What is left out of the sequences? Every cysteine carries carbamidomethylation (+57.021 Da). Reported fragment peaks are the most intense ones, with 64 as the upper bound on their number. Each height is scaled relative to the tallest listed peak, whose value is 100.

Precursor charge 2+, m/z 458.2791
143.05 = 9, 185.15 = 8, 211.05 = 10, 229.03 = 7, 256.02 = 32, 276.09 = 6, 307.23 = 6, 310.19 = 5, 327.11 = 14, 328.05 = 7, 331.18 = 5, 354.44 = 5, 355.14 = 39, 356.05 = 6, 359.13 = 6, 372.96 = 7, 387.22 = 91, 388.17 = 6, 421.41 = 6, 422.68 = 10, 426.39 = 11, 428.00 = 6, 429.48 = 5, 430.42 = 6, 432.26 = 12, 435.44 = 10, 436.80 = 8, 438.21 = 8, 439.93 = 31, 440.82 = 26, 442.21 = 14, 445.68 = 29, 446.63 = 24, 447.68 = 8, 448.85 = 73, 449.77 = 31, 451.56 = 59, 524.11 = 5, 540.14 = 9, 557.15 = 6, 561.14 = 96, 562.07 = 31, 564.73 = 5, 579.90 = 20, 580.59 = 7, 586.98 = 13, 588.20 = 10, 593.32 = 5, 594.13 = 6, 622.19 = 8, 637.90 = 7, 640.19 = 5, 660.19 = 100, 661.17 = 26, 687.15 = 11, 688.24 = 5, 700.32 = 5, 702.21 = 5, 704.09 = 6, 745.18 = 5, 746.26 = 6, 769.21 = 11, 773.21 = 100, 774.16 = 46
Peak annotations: y_2+ at 276.09, y_5+ at 561.14, y_6+ at 660.19, y_7+ at 773.21, y_7++ at 387.22, y_8++ at 422.68, b_2+ at 143.05, b_3+ at 256.02, b_4+ at 355.14, b_7+ at 640.19, b_8+ at 769.21, b_7-H2O+ at 622.19, a_4+ at 327.11, p-H2O++ at 448.85, b_4+ iso1 at 356.05, y_5+ iso1 at 562.07, y_6+ iso1 at 661.17, y_7+ iso1 at 774.16
Potential peptides: {"AALVTAIEK": "confident, 99%"}
Modified residues: none; Theoretical neutral mass: 914.5437 Da; Error: -0.0 ppm; Matched intensity: 59%; Backbone bonds with an ion: 6 of 8; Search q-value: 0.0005; Taxon: Ceratopteris richardii; Observed mass: 914.544 Da; Residues whose order the peaks leave open: T5-I7

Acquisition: Origin (species): Ceratopteris richardii. Experimental condition: run type: fraction series; material: frond extract; extract: native extract, size exclusion chromatography. Digestion protease: trypsin. Data were collected on Orbitrap Fusion. Expect fragment mass errors of up to 0.5 m/z.